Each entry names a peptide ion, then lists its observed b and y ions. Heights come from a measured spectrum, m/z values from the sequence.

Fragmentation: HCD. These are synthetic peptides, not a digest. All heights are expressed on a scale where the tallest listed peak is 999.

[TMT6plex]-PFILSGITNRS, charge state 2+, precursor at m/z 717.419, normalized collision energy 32
474.291|559 (b2+)
587.375|928 (b3+)
647.347|250 (y6+)
664.898|749 (b10++)
700.460|535 (b4+)
734.379|630 (y7+)
787.492|250 (b5+)
844.513|559 (b6+)
847.463|999 (y8+)
957.597|666 (b7+)
960.547|452 (y9+)
1058.645|238 (b8+)
1107.616|369 (y10+)
1172.688|155 (b9+)

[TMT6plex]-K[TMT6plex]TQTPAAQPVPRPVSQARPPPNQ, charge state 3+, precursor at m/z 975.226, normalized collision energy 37
147.076|70 (y1+)
358.172|110 (y3+)
455.225|410 (y4+)
459.295|70 (b4++)
543.340|120 (b6++)
552.278|709 (y5+)
578.858|230 (b7++)
587.428|260 (b1+)
642.887|999 (b8++)
688.476|60 (b2+)
722.394|130 (y13++)
740.948|140 (b10++)
771.929|50 (y14++)
816.534|90 (b3+)
820.455|120 (y15++)
867.525|140 (b12++)
884.484|50 (y16++)
917.582|190 (b4+)
1004.048|150 (y19++)
1118.601|70 (y21++)
1156.709|120 (b7+)
1169.125|200 (y22++)
1186.700|160 (b18++)
1190.628|240 (y11+)
1284.768|230 (b8+)

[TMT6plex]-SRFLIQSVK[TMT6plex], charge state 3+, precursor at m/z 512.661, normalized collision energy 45
237.155|703 (b2++)
310.690|210 (b3++)
317.202|99 (b1+)
367.232|222 (b4++)
376.276|999 (y1+)
423.774|99 (b5++)
473.303|123 (b2+)
475.344|345 (y2+)
487.803|284 (b6++)
531.319|160 (b7++)
562.376|579 (y3+)
580.853|25 (b8++)
610.390|12 (y8++)
620.372|86 (b3+)
690.435|432 (y4+)
733.456|148 (b4+)
803.519|99 (y5+)
846.540|123 (b5+)
916.603|25 (y6+)
974.598|74 (b6+)
1061.630|74 (b7+)
1063.671|25 (y7+)
1160.699|12 (b8+)

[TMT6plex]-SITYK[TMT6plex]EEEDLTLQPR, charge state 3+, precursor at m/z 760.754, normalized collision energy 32
175.119|80 (y1+)
272.172|220 (y2+)
317.202|170 (b1+)
400.230|70 (y3+)
430.286|130 (b2+)
513.314|50 (y4+)
526.331|140 (b5++)
531.334|90 (b3+)
590.853|180 (b6++)
614.362|80 (y5+)
655.374|210 (b7++)
694.397|40 (b4+)
719.895|170 (b8++)
727.446|619 (y6+)
777.409|999 (b9++)
793.933|70 (y11++)
833.951|190 (b10++)
842.473|120 (y7+)
875.465|240 (y12++)
884.474|290 (b11++)
925.989|130 (y13++)
941.016|130 (b12++)
971.516|100 (y8+)
982.531|100 (y14++)
1005.046|200 (b13++)
1053.572|140 (b14++)
1100.558|100 (y9+)
1229.601|70 (y10+)

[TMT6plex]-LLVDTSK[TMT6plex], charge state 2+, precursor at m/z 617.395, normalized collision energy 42
343.254|999 (b1+)
376.276|450 (y1+)
456.338|669 (b2+)
463.308|230 (y2+)
555.407|230 (b3+)
564.355|629 (y3+)
670.434|460 (b4+)
679.382|300 (y4+)
771.481|70 (b5+)
778.451|200 (y5+)
858.513|30 (b6+)
891.535|200 (y6+)